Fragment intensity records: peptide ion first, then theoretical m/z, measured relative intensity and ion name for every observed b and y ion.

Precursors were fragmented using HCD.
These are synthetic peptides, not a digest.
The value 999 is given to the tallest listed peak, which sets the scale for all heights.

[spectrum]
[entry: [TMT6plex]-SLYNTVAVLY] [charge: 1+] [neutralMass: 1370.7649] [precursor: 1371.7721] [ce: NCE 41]
Ion m/z | Relative intensity | Ion
317.20 | 989 | b1+
430.29 | 849 | b2+
593.35 | 629 | b3+
707.39 | 999 | b4+
808.44 | 609 | b5+
907.51 | 220 | b6+
978.55 | 100 | b7+

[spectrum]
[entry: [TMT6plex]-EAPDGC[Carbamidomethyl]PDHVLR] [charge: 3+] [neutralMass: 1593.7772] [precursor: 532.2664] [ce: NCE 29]
Ion m/z | Relative intensity | Ion
175.12 | 130 | y1+
262.67 | 140 | y4++
288.20 | 80 | y2+
320.18 | 20 | y5++
359.21 | 50 | b1+
368.71 | 709 | y6++
387.27 | 110 | y3+
430.25 | 450 | b2+
448.72 | 110 | y7++
477.23 | 280 | y8++
524.33 | 310 | y4+
527.30 | 20 | b3+
583.27 | 50 | y10++
604.76 | 110 | b9++
618.79 | 30 | y11++
639.36 | 150 | y5+
642.33 | 519 | b4+
654.30 | 90 | b10++
699.35 | 519 | b5+
710.84 | 70 | b11++
736.41 | 999 | y6+
859.38 | 300 | b6+
896.44 | 20 | y7+
953.46 | 20 | y8+
1071.46 | 80 | b8+

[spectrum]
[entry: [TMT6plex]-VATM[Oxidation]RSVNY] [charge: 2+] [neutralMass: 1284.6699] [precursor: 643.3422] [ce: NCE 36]
Ion m/z | Relative intensity | Ion
182.08 | 166 | y1+
296.12 | 366 | y2+
329.24 | 999 | b1+
395.19 | 67 | y3+
400.28 | 516 | b2+
402.73 | 133 | b5++
482.22 | 17 | y4+
495.78 | 33 | b7++
501.32 | 516 | b3+
552.81 | 83 | b8++
638.33 | 233 | y5+
648.36 | 100 | b4+
957.45 | 83 | y8+

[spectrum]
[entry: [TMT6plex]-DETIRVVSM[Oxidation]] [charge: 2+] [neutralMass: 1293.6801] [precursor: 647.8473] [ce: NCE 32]
Ion m/z | Relative intensity | Ion
166.05 | 287 | y1+
253.09 | 620 | y2+
345.20 | 723 | b1+
352.15 | 80 | y3+
422.74 | 850 | b5++
472.27 | 287 | b6++
474.24 | 528 | b2+
521.81 | 562 | b7++
565.32 | 999 | b8++
575.29 | 735 | b3+
688.37 | 482 | b4+
720.41 | 57 | y6+
821.45 | 149 | y7+
844.47 | 46 | b5+
943.54 | 46 | b6+
950.50 | 207 | y8+
1042.61 | 46 | b7+
1129.64 | 34 | b8+

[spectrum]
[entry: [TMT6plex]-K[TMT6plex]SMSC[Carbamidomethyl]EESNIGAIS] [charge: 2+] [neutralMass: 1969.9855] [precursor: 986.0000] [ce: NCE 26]
Ion m/z | Relative intensity | Ion
460.28 | 10 | y5+
587.43 | 30 | b1+
655.83 | 60 | b7++
699.34 | 70 | b8++
756.37 | 579 | b9++
805.50 | 10 | b3+
812.91 | 539 | b10++
841.42 | 579 | b11++
876.94 | 999 | b12++
933.48 | 490 | b13++
1181.61 | 20 | b6+
1310.65 | 30 | b7+
1397.68 | 20 | b8+
1511.72 | 30 | b9+

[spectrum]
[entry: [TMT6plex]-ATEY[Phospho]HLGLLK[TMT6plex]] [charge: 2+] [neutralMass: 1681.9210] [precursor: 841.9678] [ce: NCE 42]
Ion m/z | Relative intensity | Ion
301.21 | 599 | b1+
376.28 | 999 | y1+
402.26 | 400 | b2+
455.31 | 20 | y6++
456.20 | 160 | b5++
489.36 | 529 | y2+
512.74 | 20 | b6++
531.30 | 779 | b3+
541.25 | 120 | b7++
597.79 | 10 | b8++
602.44 | 160 | y3+
659.47 | 829 | y4+
772.55 | 400 | y5+
774.33 | 350 | b4+
909.61 | 190 | y6+
911.39 | 380 | b5+
1024.47 | 120 | b6+
1081.49 | 150 | b7+
1152.64 | 40 | y7+
1194.58 | 80 | b8+
1307.66 | 30 | b9+

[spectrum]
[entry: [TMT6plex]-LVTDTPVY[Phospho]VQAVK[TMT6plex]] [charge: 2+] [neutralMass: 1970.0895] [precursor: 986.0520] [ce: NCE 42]
Ion m/z | Relative intensity | Ion
343.25 | 999 | b1+
376.28 | 759 | y1+
442.32 | 460 | b2+
475.34 | 260 | y2+
543.37 | 140 | b3+
546.38 | 250 | y3+
658.40 | 749 | b4+
674.44 | 160 | y4+
759.45 | 230 | b5+
773.51 | 70 | y5+
856.50 | 30 | b6+
955.57 | 70 | b7+
1016.54 | 20 | y6+
1198.60 | 30 | b8+
1212.66 | 40 | y8+
1313.71 | 10 | y9+

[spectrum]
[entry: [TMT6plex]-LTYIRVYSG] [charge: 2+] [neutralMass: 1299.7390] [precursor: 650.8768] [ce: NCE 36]
Ion m/z | Relative intensity | Ion
163.07 | 270 | y2+
326.13 | 180 | y3+
343.25 | 749 | b1+
438.78 | 869 | b5++
444.30 | 340 | b2+
488.31 | 150 | b6++
569.84 | 200 | b7++
581.30 | 100 | y5+
607.37 | 999 | b3+
613.36 | 150 | b8++
694.39 | 120 | y6+
720.45 | 340 | b4+
857.45 | 200 | y7+
958.50 | 549 | y8+

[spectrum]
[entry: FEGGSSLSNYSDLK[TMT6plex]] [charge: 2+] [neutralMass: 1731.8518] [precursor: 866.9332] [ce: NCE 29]
Ion m/z | Relative intensity | Ion
277.12 | 182 | b2+
376.28 | 454 | y1+
489.36 | 272 | y2+
604.39 | 182 | y3+
691.42 | 726 | y4+
728.88 | 91 | y12++
854.48 | 454 | y5+
968.53 | 363 | y6+
1055.56 | 999 | y7+
1168.64 | 272 | y8+
1255.67 | 182 | y9+
1456.75 | 182 | y12+

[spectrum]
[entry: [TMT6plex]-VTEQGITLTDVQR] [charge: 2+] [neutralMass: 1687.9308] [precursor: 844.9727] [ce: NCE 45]
Ion m/z | Relative intensity | Ion
175.12 | 999 | y1+
303.18 | 170 | y2+
329.24 | 599 | b1+
402.25 | 879 | y3+
430.29 | 310 | b2+
517.27 | 80 | y4+
559.33 | 400 | b3+
618.32 | 50 | y5+
687.39 | 300 | b4+
731.40 | 40 | y6+
744.41 | 719 | b5+
832.45 | 30 | y7+
857.49 | 130 | b6+
958.54 | 70 | b7+
1002.56 | 30 | y9+
1130.62 | 20 | y10+

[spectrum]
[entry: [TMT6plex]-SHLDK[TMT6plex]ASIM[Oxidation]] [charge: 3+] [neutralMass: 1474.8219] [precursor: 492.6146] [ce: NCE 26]
Ion m/z | Relative intensity | Ion
166.05 | 500 | y1+
227.63 | 40 | b2++
279.14 | 170 | y2+
284.18 | 30 | b3++
317.20 | 20 | b1+
341.69 | 110 | b4++
366.17 | 50 | y3+
437.21 | 20 | y4+
454.26 | 200 | b2+
511.79 | 40 | y7++
520.32 | 240 | b5++
555.84 | 470 | b6++
567.35 | 20 | b3+
599.35 | 999 | b7++
655.90 | 699 | b8++
682.37 | 40 | b4+
794.46 | 30 | y5+
909.49 | 40 | y6+